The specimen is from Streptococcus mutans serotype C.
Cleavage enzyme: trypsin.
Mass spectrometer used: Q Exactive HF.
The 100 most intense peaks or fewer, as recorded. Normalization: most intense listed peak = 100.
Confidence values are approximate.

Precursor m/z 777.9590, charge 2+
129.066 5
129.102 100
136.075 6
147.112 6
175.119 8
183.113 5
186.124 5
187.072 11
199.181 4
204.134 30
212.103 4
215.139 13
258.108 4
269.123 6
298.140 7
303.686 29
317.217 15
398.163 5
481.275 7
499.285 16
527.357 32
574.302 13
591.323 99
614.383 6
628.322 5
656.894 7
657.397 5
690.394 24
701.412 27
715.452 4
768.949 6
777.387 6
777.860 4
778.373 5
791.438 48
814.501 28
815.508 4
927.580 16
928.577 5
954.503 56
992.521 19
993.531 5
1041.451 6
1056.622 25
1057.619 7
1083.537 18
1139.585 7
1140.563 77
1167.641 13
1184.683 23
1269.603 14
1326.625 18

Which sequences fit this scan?
EIKQEIISSPLIGK 99%

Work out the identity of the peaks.
129.10: y1-H2O, 527.36: y5, 204.13: y2, 814.50: y8, 701.41: y7, 1056.62: y10, 1184.68: y11, 927.58: y9, 499.29: b4, 317.22: y3, 1167.64: y11-NH3, 215.14: a2, 656.89: y12^2+, 1057.62: y10 isotope, 481.28: b4-H2O, 147.11: y1, 614.38: y6, 768.95: precursor-H2O^2+, 657.40: y12^2+ isotope, 628.32: b5, 186.12: y2-H2O, 928.58: y9 isotope, 815.51: y8 isotope
Probably mixed in: GATGEGEYTVPFTAR (2+, m/z 778.37): 129.07: b2, 175.12: y1, 591.32: y5, 690.39: y6, 791.44: y7, 954.50: y8, 1083.54: y9, 1140.56: y10, 1269.60: y11, 1326.63: y12